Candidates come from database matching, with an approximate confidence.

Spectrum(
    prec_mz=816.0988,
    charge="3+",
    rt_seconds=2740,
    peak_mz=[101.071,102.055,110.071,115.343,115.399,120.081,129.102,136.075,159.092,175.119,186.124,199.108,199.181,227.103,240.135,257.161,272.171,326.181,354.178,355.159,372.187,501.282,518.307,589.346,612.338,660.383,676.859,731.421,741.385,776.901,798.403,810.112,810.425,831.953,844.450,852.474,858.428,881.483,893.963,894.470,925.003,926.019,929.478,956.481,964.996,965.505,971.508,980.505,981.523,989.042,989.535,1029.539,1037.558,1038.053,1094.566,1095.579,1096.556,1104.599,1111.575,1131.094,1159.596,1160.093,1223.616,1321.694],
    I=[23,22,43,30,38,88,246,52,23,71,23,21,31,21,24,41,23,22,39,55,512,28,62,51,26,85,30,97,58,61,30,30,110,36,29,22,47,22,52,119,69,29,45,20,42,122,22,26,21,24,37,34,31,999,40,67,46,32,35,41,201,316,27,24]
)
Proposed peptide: KGADPESVGRLLEEAYAAAPFVR
Probability: 99%
Lower-ranked matches: none in contention
Chemical formula: C109H172N30O34 | Error: +3.8 ppm | Intensity explained: 82% | Backbone bonds with an ion: 17 of 22 | Taxon: Akkermansia muciniphila | Neutral mass: 2445.275 Da
Identified fragments: 1038.05 = y19^2+, 372.19 = b4, 1160.09 = y22^2+ iso1, 1159.60 = y22^2+, 965.51 = y9, 894.47 = y8, 810.43 = precursor-NH3^3+, 731.42 = y7, 120.08 = b3-H2O^2+, 660.38 = y6, 175.12 = y1, 925.00 = y17^2+, 1095.58 = y20^2+, 518.31 = y4, 776.90 = b15^2+, 741.39 = b14^2+, 355.16 = b4-NH3, 136.08 = imm Y, 893.96 = b17^2+, 589.35 = y5, 858.43 = b16^2+, 929.48 = b18^2+, 965.00 = b19^2+, 1131.09 = y21^2+, 257.16 = b3, 1094.57 = y10, 354.18 = b4-H2O, 989.54 = y18^2+, 831.95 = y15^2+, 1029.54 = y19-NH3^2+, 676.86 = b13^2+, 501.28 = y4-NH3, 1223.62 = y11, 980.51 = y18-H2O^2+, 612.34 = b12^2+, 240.14 = b3-NH3, 186.12 = b2, 881.48 = y16^2+, 102.06 = imm E, 227.10 = int. PE, 199.11 = int. PE-CO, 956.48 = b19-NH3^2+

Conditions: Sample: Akkermansia muciniphila ATCC BAA-835. Recorded for this sample: strain: MucT (ATCC BAA-835); material: cells; medium: basal medium; treatment: vehicle control; time: 21 h. Cleaved with trypsin. MS/MS on Orbitrap Exploris 480, fragmentation by HCD.